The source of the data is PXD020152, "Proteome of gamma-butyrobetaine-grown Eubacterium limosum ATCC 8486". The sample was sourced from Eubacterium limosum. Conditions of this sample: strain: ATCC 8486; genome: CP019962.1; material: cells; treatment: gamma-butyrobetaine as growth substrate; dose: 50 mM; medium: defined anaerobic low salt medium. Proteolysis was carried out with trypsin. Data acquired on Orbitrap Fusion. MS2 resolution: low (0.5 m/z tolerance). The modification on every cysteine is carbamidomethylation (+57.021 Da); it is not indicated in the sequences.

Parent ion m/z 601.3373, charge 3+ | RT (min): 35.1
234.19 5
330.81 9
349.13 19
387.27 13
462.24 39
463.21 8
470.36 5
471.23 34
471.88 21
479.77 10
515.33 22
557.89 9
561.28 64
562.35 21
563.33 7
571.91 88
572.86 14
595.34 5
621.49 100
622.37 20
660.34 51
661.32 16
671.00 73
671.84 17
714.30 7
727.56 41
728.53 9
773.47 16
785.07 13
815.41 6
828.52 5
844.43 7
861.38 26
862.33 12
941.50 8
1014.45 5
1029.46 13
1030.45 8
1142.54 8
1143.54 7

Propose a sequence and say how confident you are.
KLEVEDFPALVVIDSK
Confidence: 99%
Also possible: none close

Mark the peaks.
234.19 y2; 330.81 y6^2; 349.13 y3; 387.27 y7^2; 462.24 y4; 463.21 y4+i; 470.36 b4; 471.23 y9^2; 479.77 b8^2; 515.33 b9^2; 561.28 y5; 562.35 y5+i; 571.91 b10^2; 595.34 p-H2O^3; 621.49 b11^2; 660.34 y6; 661.32 y6+i; 671.00 b12^2; 714.30 b6; 727.56 b13^2; 773.47 y7; 785.07 b14^2; 844.43 y8; 861.38 b7; 862.33 b7+i; 941.50 y9; 1029.46 b9; 1030.45 b9+i; 1142.54 b10; 1143.54 b10+i

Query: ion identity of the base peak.
m/z 621.49 is due to b11^2, that is, the first 11 residues (KLEVEDFPALV), charge 2+.

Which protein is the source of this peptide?
Fe-S-containing hydro-lyase (B2M23_15605, A0AAC9QW79), residues 154 to 169.

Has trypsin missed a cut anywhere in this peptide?
Cleavage was missed after K1, for a total of 1.